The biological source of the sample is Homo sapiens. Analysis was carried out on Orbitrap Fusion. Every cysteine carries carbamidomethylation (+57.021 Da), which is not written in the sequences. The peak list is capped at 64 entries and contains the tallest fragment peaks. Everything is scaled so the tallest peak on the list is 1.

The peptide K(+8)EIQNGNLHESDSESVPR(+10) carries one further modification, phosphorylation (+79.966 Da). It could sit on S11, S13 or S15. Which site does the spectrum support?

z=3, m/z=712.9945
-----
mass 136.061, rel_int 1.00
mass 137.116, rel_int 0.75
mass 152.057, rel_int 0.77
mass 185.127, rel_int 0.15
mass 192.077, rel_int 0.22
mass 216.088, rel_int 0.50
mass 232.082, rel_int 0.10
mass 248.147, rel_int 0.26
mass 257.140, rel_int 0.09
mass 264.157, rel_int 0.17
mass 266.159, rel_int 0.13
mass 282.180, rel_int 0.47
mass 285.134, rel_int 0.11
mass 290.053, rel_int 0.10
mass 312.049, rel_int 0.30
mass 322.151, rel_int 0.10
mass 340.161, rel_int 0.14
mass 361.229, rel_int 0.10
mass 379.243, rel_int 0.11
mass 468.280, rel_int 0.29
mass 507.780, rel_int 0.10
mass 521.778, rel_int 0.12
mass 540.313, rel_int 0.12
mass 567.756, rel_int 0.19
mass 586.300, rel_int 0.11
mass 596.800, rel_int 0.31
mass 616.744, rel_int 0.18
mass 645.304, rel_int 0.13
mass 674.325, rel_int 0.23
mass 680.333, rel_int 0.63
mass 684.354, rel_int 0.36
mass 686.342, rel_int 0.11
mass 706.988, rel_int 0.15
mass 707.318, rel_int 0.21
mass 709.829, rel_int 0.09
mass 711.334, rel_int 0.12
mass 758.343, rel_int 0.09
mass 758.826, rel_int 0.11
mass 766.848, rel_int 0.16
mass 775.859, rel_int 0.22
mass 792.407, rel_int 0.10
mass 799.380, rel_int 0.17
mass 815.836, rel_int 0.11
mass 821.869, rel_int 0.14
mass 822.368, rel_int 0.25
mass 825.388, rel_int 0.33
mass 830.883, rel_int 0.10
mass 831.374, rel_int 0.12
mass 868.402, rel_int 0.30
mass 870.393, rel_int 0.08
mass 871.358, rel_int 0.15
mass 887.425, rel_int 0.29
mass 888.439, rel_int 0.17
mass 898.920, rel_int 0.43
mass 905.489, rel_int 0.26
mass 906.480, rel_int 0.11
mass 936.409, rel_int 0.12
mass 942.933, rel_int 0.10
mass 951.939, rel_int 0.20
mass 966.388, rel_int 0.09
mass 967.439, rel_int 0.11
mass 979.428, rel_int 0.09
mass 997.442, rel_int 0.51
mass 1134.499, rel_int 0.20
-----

Supporting ion data: y6 at 684.354 and y7 at 799.380. Fit: S11, not S13. Putting the modification on S11 matches y4 at 468.280, y6 at 684.354 and y7 at 799.380; putting it on S15 does not. Localized to S11: K(+8)EIQNGNLHES(ph)DSESVPR(+10).

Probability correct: 0.99
Interpreted peaks: 680.333 = prec-H3PO4^3 | 997.442 = y9-H3PO4 | 282.180 = y2 | 684.354 = y6 | 868.402 = y8-H3PO4 | 468.280 = y4 | 887.425 = y16-H3PO4^2 | 905.489 = b8 | 248.147 = b2-H2O | 707.318 = prec-NH3^3 | 1134.499 = y10-H3PO4 | 951.939 = y17-H3PO4^2 | 567.756 = y10-H3PO4^2 | 616.744 = y10^2 | 799.380 = y7 | 766.848 = y14-H3PO4^2 | 871.358 = y15-NH3^2 | 185.127 = y1 | 706.988 = prec-H2O^3 | 266.159 = b2 | 521.778 = b9^2 | 831.374 = y15-H3PO4^2 isotope | 936.409 = y16^2 | 379.243 = b3 | 586.300 = b10^2 | 815.836 = y14^2 | 906.480 = b8 isotope | 830.883 = y15-H3PO4^2 | 361.229 = b3-H2O | 792.407 = b7 | 709.829 = y13-H3PO4^2